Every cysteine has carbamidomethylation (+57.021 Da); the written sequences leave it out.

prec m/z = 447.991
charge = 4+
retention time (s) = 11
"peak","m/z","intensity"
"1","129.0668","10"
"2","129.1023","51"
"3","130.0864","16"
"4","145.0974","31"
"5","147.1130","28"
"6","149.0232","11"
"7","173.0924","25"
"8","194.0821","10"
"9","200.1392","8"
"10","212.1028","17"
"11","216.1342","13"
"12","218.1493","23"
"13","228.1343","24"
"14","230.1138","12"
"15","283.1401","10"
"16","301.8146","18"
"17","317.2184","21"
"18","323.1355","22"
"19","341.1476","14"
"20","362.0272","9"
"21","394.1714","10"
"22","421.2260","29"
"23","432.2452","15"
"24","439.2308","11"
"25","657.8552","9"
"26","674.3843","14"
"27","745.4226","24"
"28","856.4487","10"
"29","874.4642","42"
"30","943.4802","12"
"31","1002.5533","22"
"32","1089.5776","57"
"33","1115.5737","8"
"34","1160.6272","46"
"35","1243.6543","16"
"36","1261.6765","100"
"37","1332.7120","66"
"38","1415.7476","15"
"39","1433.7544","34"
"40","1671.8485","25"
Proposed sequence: VQGATATASKEANKDVAK
Reliability: near certain, 99%
Lower-ranked matches: nothing close
Formula: C74H129N23O28
Cleavages seen: 13 of 17
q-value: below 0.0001
Species: Sordaria macrospora
Order taken from the database: V1-Q2, G3-A4, A8-S9, N13-K14
Annotated peaks: 1261.6765: y12; 1332.7120: y13; 129.1023: y1-H2O; 1160.6272: y11; 874.4642: y8; 1433.7544: y14; 145.0974: int(AT-CO); 421.2260: y12+++; 147.1130: y1; 173.0924: int(AT); 745.4226: y7; 228.1343: b2; 218.1493: y2; 1002.5533: y9; 317.2184: y3; 212.1028: int(GAT-H2O); 130.0864: y1-NH3; 1243.6543: y12-H2O; 432.2452: y4; 1415.7476: y14-H2O; 674.3843: y6; 216.1342: int(SK); 230.1138: int(GAT); 439.2308: b5-H2O; 129.0668: int(GA); 856.4487: y8-H2O; 657.8552: y13-H2O++; 1115.5737: b12; 200.1392: a2

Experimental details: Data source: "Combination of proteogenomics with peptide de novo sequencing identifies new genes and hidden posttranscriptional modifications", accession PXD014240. Sampled organism(s): Sordaria macrospora. The protease used was trypsin.